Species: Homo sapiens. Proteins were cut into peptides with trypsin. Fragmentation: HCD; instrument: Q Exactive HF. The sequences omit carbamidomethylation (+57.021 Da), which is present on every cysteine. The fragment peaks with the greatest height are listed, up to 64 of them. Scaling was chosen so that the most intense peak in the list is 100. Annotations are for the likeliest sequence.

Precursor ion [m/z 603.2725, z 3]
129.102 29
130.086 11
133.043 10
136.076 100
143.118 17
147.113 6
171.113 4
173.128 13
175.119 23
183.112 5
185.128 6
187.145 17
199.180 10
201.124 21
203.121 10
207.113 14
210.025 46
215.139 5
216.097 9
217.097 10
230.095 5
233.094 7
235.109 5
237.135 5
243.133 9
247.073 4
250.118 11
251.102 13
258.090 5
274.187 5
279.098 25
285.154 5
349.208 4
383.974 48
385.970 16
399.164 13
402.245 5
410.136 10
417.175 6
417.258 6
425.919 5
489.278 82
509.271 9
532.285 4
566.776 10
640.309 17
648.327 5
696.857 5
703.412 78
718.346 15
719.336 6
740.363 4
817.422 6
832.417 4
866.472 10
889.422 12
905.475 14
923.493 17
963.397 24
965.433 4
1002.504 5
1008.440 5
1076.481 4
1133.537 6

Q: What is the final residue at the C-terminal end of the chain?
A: Arginine (R)

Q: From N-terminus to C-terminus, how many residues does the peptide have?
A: Length: 15 residues.

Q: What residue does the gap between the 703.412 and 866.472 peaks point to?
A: The two peaks differ by 163.060; this matches tyrosine (Y), residue mass 163.063.

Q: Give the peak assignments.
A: [(175.119, "y1+"), (274.187, "y2+"), (402.245, "y3+"), (489.278, "y4+"), (703.412, "y6+"), (866.472, "y7+"), (923.493, "y8+"), (279.098, "b2+"), (410.136, "b3+"), (905.475, "y8-H2O+"), (251.102, "a2+"), (173.128, "int. VT-CO"), (183.112, "int. VT-H2O"), (187.145, "int. TI-CO"), (201.124, "int. VT"), (215.139, "int. TI"), (216.097, "int. SQ"), (247.073, "int. DM"), (133.043, "imm(C(cam))"), (136.076, "imm(Y)")]

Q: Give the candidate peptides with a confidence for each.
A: YDMVTDCGYTISQVR (high)